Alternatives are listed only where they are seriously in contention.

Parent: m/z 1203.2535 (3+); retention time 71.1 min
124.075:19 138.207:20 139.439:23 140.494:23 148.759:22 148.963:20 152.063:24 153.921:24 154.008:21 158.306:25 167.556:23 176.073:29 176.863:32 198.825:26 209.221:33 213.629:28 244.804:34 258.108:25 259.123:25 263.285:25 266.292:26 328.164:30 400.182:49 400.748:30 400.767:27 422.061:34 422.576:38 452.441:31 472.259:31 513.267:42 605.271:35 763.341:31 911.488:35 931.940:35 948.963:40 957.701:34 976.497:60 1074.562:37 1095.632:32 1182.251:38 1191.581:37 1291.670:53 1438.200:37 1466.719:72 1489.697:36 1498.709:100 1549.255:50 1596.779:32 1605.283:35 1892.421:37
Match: AAGAELVGMEDLADQIKKGEMNFDVVIASPDAM(ox)R
Posterior probability: 0.60
Not ruled out: none
Explained peaks:
124.075 19 unassigned
138.207 20 unassigned
139.439 23 unassigned
140.494 23 unassigned
148.759 22 unassigned
148.963 20 unassigned
152.063 24 unassigned
153.921 24 unassigned
154.008 21 unassigned
158.306 25 unassigned
167.556 23 unassigned
176.073 29 unassigned
176.863 32 unassigned
198.825 26 unassigned
209.221 33 unassigned
213.629 28 unassigned
244.804 34 unassigned
258.108 25 unassigned
259.123 25 unassigned
263.285 25 unassigned
266.292 26 unassigned
328.164 30 unassigned
400.182 49 b5
400.748 30 unassigned
400.767 27 unassigned
422.061 34 unassigned
422.576 38 unassigned
452.441 31 unassigned
472.259 31 unassigned
513.267 42 b6
605.271 35 y5
763.341 31 y7
911.488 35 unassigned
931.940 35 unassigned
948.963 40 unassigned
957.701 34 unassigned
976.497 60 unassigned
1074.562 37 y10
1095.632 32 unassigned
1182.251 38 unassigned
1191.581 37 unassigned
1291.670 53 unassigned
1438.200 37 unassigned
1466.719 72 y27-CH4SO^2
1489.697 36 y27-H2O^2
1498.709 100 y27^2
1549.255 50 unassigned
1596.779 32 unassigned
1605.283 35 unassigned
1892.421 37 unassigned

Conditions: Sample species: Escherichia coli. Conditions of this sample: material: Fanconi anaemia monoubiquitin ligase complex; extract: SCX fractionation; fraction: SCX 25 to 28. Proteins were subjected to digestion with trypsin. Acquired on Q Exactive.